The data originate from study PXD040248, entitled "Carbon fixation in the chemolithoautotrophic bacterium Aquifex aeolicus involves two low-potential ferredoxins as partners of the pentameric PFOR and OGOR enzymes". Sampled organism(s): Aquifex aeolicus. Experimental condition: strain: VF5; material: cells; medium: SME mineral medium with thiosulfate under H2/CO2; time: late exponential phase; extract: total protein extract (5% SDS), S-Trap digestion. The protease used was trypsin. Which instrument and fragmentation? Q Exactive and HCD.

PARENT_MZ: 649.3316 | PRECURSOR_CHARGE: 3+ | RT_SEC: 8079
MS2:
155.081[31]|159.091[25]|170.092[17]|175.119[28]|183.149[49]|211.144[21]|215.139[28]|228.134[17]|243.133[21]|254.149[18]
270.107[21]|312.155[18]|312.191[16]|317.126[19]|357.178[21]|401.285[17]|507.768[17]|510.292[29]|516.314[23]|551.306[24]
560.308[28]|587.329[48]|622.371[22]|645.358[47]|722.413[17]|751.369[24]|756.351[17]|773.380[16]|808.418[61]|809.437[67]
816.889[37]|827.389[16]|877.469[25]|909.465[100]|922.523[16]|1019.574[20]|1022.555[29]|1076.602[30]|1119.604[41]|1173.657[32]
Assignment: ENVNLEGAPLTYEDLLR
Est. probability: 0.99
Alternative assignments: none in contention
PTMs: none; Molecular formula: C85H136N22O30; Monoisotopic mass: 1944.9793 Da; Protein match: Probable inorganic carbon transporter subunit DabA (dabA, O67026); Location: 85-101; Taxon: Aquifex aeolicus; Observed mass: 1944.973 Da; Stretches of unproven order: E1-G7
Fragment annotation:
mz,ion
175.12,y1
312.19,int(PLT)
401.29,y3
516.31,y4
551.31,y9-H2O++
560.31,y9++
645.36,y5
756.35,b7
808.42,y6
827.39,b8
909.47,y7
1022.56,y8
1119.60,y9
Likely co-fragmented peptide: IENYPGVPGPLSGYELLK [z=3] - b2 243.13, b3 357.18, y6 722.41, b7 773.38, y7 809.44, y8 922.52, y9 1019.57, y10 1076.60, y11 1173.66